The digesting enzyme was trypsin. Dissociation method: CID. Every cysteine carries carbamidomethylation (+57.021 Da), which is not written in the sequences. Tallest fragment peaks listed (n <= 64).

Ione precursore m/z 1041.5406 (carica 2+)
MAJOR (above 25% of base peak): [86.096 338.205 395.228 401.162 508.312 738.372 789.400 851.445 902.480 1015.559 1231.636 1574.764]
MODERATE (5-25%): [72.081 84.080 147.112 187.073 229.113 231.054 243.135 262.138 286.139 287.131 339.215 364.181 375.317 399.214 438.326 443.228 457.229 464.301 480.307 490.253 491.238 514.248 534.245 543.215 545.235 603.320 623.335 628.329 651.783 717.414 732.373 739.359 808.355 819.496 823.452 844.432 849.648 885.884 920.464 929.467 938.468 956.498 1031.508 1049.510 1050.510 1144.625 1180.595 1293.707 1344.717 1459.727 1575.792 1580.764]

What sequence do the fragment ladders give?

Converting the precursor at m/z 1041.5406 (2+) to neutral mass gives 2081.067 Da.

y ladder, read from the C-terminal end, beginning with water plus a proton (19.018):
y1 147.112: +128.094 = K
y2 262.138: +115.026 = D
y4 490.253: +228.115 = a mass that would fit D + L/I, or E + V
y5 603.320: +113.067 = L/I
y6 732.373: +129.053 = E
y7 789.400: +57.027 = G
y8 902.480: +113.080 = L/I
y9 1015.559: +113.079 = L/I
y11 1231.636: +216.077 = a mass that would fit D + T, or E + S
y12 1344.717: +113.081 = L/I
y13 1459.727: +115.010 = D
y14 1574.764: +115.037 = D
Difference between MH+ and the last y ion: 507.31 = a gap (residues unknown)

Starting from a proton (1.007), the b series reads from the N-terminus:
b(n) 338.205: +337.198 = a gap (residues unknown)
b(n) 395.228: +57.023 = G
b(n) 508.312: +113.084 = L/I
b(n) 623.335: +115.023 = D
b(n) 738.372: +115.037 = D
b(n) 851.445: +113.073 = L/I
b(n) 938.468: +87.023 = S
b(n) 1180.595: +242.127 = a mass that would fit E + L/I, or K + N

Given the precursor mass, the b ion at 938.468 and the y ion at 1015.559 break bonds that are 129.05 apart: E

Combined: [337.198 Da]GLDDLSELLGEL[228.115 Da]DK. These steps give only the mass of each gap. L = Leu or Ile.

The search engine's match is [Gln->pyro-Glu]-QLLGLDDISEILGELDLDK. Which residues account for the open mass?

337.198 = [Gln->pyro-Glu]-QLL (calculated 337.200)
228.115 = DL (calculated 228.111)
Its calculated mass is 2081.078 Da, and the precursor gives 2081.067.

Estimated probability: 0.99
Fragment annotation: 84.080 [immonium K-NH3] | 86.096 [immonium L/I] | 147.112 [y1] | 262.138 [y2] | 286.139 [GLD internal] | 338.205 [b3] | 395.228 [b4] | 401.162 [GLDD internal] | 457.229 [LDDI internal] | 490.253 [y4] | 508.312 [b5] | 603.320 [y5] | 623.335 [b6] | 732.373 [y6] | 738.372 [b7] | 789.400 [y7] | 823.452 [a8] | 844.432 [y15++] | 851.445 [b8] | 902.480 [y8] | 920.464 [b9-H2O] | 929.467 [y17++] | 938.468 [b9] | 1015.559 [y9] | 1049.510 [b10-H2O] | 1050.510 [b10-NH3] | 1180.595 [b11] | 1231.636 [y11] | 1293.707 [b12] | 1344.717 [y12] | 1459.727 [y13] | 1574.764 [y14] | 1575.792 [b15-NH3]